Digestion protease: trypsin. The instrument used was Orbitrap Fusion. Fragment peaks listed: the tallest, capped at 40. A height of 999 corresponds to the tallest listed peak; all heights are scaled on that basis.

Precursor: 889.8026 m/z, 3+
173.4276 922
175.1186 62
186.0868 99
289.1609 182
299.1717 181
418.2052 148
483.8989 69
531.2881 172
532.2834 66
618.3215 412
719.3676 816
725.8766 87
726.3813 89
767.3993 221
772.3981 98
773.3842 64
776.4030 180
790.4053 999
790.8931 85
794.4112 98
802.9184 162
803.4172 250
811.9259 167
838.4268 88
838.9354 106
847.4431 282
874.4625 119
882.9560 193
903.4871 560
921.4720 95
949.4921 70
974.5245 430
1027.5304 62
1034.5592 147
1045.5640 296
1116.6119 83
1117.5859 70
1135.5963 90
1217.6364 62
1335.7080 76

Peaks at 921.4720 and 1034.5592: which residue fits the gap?
The interval measures 113.0872 and matches leucine or isoleucine (L/I), residue mass 113.0841.

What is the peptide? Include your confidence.
NAIETGVHVLTSLDTAAALATSLENR
Chance of being right: 0.99
Alternative assignments: none found

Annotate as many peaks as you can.
y1 (175.1186), y2 (289.1609), y3 (418.2052), y4 (531.2881), y5 (618.3215), y6 (719.3676), y7 (790.4053), y8 (903.4871), y9 (974.5245), y10 (1045.5640), y11 (1116.6119), y12 (1217.6364), b2 (186.0868), b3 (299.1717), b9 (921.4720), b10 (1034.5592), b11 (1135.5963), b13 (1335.7080), b14^2 (725.8766), b15^2 (776.4030), b16^2 (811.9259), b17^2 (847.4431), b18^2 (882.9560), y7-H2O (772.3981), y7-NH3 (773.3842), b11-H2O (1117.5859), b15-H2O^2 (767.3993), b16-H2O^2 (802.9184), b16-NH3^2 (803.4172), b17-H2O^2 (838.4268), b17-NH3^2 (838.9354), b14^2 iso1 (726.3813)

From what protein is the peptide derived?
Carbamoyl-phosphate synthase, large subunit (carB, C0CXF4, [Clostridium] asparagiforme), residues 799 to 824.

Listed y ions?
y1, y2, y3, y4, y5, y6, y7, y8, y9, y10, y11 and y12.

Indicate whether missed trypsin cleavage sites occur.
No.